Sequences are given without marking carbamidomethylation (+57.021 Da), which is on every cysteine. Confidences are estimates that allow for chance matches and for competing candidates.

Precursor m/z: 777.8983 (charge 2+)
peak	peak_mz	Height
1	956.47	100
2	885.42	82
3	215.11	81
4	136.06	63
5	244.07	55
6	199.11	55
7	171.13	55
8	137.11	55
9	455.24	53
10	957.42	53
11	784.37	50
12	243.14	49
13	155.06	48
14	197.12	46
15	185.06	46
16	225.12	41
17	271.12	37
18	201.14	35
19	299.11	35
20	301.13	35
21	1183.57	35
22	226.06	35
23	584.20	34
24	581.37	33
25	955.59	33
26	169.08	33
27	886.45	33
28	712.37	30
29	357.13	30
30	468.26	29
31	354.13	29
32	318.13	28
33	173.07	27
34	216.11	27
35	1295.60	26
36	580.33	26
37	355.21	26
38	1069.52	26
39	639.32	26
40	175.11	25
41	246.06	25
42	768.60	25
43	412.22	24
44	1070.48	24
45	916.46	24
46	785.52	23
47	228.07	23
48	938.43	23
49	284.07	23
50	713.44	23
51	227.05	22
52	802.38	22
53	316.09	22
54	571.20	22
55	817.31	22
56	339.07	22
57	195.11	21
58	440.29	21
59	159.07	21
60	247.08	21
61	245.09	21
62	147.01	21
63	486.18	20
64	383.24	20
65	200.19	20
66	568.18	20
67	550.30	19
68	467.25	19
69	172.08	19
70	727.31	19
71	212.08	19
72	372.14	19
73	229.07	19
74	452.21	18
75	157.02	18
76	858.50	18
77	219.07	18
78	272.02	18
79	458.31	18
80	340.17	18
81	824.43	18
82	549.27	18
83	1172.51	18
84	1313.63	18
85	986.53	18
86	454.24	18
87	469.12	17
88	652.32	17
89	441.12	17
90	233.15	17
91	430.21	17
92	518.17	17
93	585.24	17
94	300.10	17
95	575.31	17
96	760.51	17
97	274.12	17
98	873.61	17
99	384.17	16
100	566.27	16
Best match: ELENLATSLEHYK[Label:13C(6)15N(2)] - confident, 99%
Modified residues: a heavy SILAC label on K13; Calculated mass: 1553.7817 Da; Matched intensity: 36%; Bond coverage: 11 of 12
Assigned peaks: 155.06 = y1, 318.13 = y2, 455.24 = y3, 584.20 = y4, 784.37 = y6, 885.42 = y7, 956.47 = y8, 1069.52 = y9, 1183.57 = y10, 243.14 = b2, 372.14 = b3, 486.18 = b4, 858.50 = b8, 566.27 = y4-H2O, 938.43 = y8-H2O, 1295.60 = y11-NH3, 225.12 = b2-H2O, 354.13 = b3-H2O, 468.26 = b4-H2O, 652.32 = b6-H2O, 215.11 = a2, 571.20 = a5, 136.06 = imm. Y, 585.24 = y4 isotope, 785.52 = y6 isotope, 886.45 = y7 isotope, 957.42 = y8 isotope

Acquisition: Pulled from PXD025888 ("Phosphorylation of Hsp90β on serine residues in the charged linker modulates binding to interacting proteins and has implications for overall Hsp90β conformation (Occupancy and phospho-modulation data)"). The sample material stems from Homo sapiens. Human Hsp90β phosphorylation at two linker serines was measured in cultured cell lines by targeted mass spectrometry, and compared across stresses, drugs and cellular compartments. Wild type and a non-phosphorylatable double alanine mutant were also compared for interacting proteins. Analysis was carried out on Orbitrap Fusion. Fragments were measured at unit resolution, so match them within 0.5 m/z.